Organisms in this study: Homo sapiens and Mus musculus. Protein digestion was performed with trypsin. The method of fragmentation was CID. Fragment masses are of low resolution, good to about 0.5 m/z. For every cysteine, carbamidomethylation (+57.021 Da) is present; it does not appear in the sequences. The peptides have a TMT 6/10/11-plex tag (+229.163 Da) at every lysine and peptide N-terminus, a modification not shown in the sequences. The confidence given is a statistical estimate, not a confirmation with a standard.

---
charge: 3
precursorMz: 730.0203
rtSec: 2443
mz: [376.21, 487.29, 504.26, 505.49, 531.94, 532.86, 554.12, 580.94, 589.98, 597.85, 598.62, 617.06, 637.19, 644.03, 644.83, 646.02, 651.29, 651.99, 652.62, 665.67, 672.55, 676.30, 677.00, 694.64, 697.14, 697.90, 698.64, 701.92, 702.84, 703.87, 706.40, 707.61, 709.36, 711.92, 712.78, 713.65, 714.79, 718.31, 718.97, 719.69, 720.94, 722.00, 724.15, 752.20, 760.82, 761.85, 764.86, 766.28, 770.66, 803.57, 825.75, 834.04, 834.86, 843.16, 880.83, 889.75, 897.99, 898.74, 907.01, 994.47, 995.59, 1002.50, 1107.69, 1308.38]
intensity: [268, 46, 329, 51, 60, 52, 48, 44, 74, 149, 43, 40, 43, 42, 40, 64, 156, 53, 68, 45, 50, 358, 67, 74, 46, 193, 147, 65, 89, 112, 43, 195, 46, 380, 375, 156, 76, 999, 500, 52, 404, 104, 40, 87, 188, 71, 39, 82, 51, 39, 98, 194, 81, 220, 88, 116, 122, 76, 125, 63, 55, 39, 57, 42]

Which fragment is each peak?
711.92 = b11(2+) | 504.26 = y2 | 376.21 = y1 | 843.16 = b13(2+) | 834.04 = b13-18(2+) | 651.29 = b4 or y3 | 597.85 = b9(2+) | 907.01 = b14(2+) | 897.99 = b14-18(2+) | 702.84 = b11-18(2+) | 766.28 = y4 | 994.47 = y6 | 554.12 = b8(2+) | 487.29 = y2-17 | 1308.38 = b10

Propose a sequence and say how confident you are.
1. YSGNNNNNSNNDFQK - near certain